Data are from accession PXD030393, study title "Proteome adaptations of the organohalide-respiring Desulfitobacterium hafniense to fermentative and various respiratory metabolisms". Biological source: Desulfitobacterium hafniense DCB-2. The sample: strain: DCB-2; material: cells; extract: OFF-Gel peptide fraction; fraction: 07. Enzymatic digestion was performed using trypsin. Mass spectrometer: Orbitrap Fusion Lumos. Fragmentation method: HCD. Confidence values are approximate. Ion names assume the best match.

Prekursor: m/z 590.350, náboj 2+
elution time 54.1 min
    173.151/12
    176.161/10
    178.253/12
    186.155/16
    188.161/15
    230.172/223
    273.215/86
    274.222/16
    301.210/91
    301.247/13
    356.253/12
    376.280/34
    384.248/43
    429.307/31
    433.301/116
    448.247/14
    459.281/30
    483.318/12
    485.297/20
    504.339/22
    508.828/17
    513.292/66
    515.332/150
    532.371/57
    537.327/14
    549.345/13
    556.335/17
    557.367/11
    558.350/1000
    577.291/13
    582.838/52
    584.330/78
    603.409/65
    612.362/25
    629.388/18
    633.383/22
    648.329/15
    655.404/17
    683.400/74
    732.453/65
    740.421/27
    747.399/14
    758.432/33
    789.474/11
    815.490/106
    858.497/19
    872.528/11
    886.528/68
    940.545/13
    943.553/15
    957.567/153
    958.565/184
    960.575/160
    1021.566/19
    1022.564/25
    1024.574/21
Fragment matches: whole tag (230.172) | a1 (273.215) | b1 (301.210) | y1 (376.280) | b2-CH4SO (384.248) | y2 (433.301) | b2 (448.247) | b3-CH4SO (483.318) | y3 (504.339) | parent-CH4SO++ (558.350) | b4-CH4SO (612.362) | y4 (633.383) | b5-CH4SO (683.400) | y5 (732.453) | b6-CH4SO (740.421) | b5 (747.399) | y6-CH4SO (815.490)
Putative IDs:
1) [+229.1629]-AM[+15.9949]VEAGK[+229.1629] (prob. 90%)
Modifications: a TMT 6/10/11-plex tag on the N-terminus, oxidation on M2 and a TMT 6/10/11-plex tag on K7
Elemental formula: C45[13C]8H92N10[15N]2O15S
Matched intensity: 56%
Bonds covered: 6 of 6
Measured neutral mass: 1178.685 Da
Stretches of unproven order: none